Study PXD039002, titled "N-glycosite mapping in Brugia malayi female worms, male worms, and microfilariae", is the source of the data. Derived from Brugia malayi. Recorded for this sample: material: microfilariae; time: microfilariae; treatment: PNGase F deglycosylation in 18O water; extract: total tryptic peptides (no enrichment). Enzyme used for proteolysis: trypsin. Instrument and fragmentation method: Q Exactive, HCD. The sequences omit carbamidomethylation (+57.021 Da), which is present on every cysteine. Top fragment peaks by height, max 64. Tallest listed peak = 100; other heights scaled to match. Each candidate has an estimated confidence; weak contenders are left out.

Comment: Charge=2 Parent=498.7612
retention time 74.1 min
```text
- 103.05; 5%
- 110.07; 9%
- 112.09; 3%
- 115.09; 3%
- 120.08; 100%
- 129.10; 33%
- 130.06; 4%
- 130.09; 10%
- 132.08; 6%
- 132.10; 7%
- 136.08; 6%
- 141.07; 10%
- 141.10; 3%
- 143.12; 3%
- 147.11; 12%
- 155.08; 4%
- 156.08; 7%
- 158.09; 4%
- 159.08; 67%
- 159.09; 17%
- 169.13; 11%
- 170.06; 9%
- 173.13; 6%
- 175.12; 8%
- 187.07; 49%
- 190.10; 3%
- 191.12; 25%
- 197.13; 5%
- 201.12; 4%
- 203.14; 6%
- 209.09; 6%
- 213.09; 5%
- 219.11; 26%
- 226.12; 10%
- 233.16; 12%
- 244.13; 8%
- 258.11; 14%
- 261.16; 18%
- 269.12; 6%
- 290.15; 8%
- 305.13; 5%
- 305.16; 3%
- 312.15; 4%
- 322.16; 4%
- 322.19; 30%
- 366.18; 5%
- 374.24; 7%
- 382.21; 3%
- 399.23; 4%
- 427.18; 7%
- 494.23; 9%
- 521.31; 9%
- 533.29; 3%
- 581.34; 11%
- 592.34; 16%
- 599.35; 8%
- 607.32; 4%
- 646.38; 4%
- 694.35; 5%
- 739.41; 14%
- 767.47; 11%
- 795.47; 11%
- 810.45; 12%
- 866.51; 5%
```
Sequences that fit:
1) DAAFAFLNK (confidence 0.99)
Formula: C47H69N11O13; Matched intensity: 58%; Cleavages seen: 7 of 8; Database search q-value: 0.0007; From protein: 26S proteasome non-ATPase regulatory subunit 13 (bma-rpn-9, A0A0H5S6A6); Position in protein: 95-103; Measured neutral mass: 995.508 Da
What each peak is:
  120.08 immonium F
  129.10 y1-H2O
  130.09 y1-NH3
  147.11 y1
  159.08 a2
  187.07 b2
  191.12 internal AF-CO
  219.11 internal AF
  244.13 y2-NH3
  258.11 b3
  261.16 y2
  290.15 internal AAF
  366.18 internal FAF
  374.24 y3
  521.31 y4
  592.34 y5
  739.41 y6
  810.45 y7